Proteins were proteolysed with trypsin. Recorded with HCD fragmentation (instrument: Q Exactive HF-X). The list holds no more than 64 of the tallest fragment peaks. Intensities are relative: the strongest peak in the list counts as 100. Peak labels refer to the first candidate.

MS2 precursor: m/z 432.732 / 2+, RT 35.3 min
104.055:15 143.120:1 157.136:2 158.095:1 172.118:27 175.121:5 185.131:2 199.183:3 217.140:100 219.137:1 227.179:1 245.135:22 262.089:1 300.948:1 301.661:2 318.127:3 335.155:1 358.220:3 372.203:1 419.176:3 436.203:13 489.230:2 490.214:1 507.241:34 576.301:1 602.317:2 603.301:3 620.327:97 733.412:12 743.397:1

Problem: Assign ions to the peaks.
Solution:
y1+ +R 175.121
y2+ +C(cam) 335.155
y3+ +T 436.203
y4+ +A 507.241
y5+ +L 620.327
y6+ +I 733.412
b2+ +MI 245.135
b3+ +L 358.220
y1-NH3+ 158.095
y2-NH3+ 318.127
y3-NH3+ 419.176
y4-H2O+ 489.230
y4-NH3+ 490.214
y5-H2O+ 602.317
y5-NH3+ 603.301
y5-H2O++ 301.661
a2+ 217.140
internal-LA-CO 157.136
internal-LA 185.131
internal-IL-CO 199.183
internal-IL 227.179
internal-TC(cam) 262.089
imm. M 104.055

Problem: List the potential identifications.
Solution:
#1 MILATC(cam)R (secure)

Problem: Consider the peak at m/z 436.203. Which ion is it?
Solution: Identity of m/z 436.203: y3+ - the last 3 residues (TCR), charge 1+.